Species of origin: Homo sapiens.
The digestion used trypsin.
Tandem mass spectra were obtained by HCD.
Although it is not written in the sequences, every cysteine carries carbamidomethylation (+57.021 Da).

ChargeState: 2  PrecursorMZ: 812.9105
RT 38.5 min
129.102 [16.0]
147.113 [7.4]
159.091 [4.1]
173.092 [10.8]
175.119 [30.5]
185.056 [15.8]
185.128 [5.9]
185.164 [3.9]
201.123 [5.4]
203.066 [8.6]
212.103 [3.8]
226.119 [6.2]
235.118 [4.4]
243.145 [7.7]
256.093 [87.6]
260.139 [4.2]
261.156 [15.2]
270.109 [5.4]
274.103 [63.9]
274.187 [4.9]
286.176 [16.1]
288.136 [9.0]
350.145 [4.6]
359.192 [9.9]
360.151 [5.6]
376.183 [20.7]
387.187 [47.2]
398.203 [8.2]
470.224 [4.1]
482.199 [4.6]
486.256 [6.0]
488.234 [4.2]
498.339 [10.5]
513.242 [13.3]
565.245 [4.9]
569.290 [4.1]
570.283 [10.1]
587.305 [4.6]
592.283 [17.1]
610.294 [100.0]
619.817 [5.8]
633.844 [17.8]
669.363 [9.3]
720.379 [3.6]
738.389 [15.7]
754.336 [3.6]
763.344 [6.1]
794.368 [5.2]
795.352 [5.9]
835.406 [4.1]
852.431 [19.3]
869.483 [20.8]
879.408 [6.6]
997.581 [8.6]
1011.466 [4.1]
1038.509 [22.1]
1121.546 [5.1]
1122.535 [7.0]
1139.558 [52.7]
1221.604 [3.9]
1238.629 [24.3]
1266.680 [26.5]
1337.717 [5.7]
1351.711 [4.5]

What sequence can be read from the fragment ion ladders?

The neutral mass calculated from the precursor m/z 812.9105 and charge 2+ is 1623.806 Da.

Reading the y ions from the C-terminus, with water plus a proton (19.018) as the start:
y1 147.113: +128.095 = K
y? 261.156: +114.043 = perhaps N, or G + G
y? 376.183: +115.027 = D
y? 513.242: +137.059 = H
y? 610.294: +97.052 = P
y? 738.389: +128.095 = K
y? 852.431: +114.042 = N
y? 1038.509: +186.078 = W
y? 1139.558: +101.049 = T
y? 1238.629: +99.071 = V
y? 1351.711: +113.082 = L/I
From the final y ion to the full peptide (MH+): 273.10 = a gap (could be C(+57.02) + L/I, or S + W, in either order)

b series (read from the N-terminus; start 1.007, a proton):
b2 203.066: +202.059 = a gap (could be A + M, or D + S, in either order)
b3 274.103: +71.037 = A
b4 387.187: +113.084 = L/I
b5 486.256: +99.069 = V
b6 587.305: +101.049 = T

These steps get as far as <gap 202.059>ALVTWNKPHD<gap 114.043>K, leaving the gaps open. L = Leu or Ile.

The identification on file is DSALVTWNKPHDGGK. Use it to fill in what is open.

202.059 Da is DS, whose residues add up to 202.059.
114.043 Da is GG, whose residues add up to 114.043.
The peptide's calculated mass is 1623.801 Da.

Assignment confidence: confident
Peak labels:
147.113: y(1)
261.156: y(3)
376.183: y(4)
513.242: y(5)
610.294: y(6)
738.389: y(7)
852.431: y(8)
1038.509: y(9)
1139.558: y(10)
570.283: y(10)^2
1238.629: y(11)
619.817: y(11)^2
1351.711: y(12)
203.066: b(2)
274.103: b(3)
387.187: b(4)
486.256: b(5)
587.305: b(6)
129.102: y(1)-H2O
243.145: y(3)-H2O
592.283: y(6)-H2O
720.379: y(7)-H2O
835.406: y(8)-NH3
1121.546: y(10)-H2O
1122.535: y(10)-NH3
1221.604: y(11)-NH3
185.056: b(2)-H2O
256.093: b(3)-H2O
569.290: b(6)-H2O
359.192: a(4)
185.128: AL internal
201.123: VT internal
235.118: PH internal
260.139: TW-CO internal
288.136: TW internal
350.145: PHD internal
159.091: Imm-W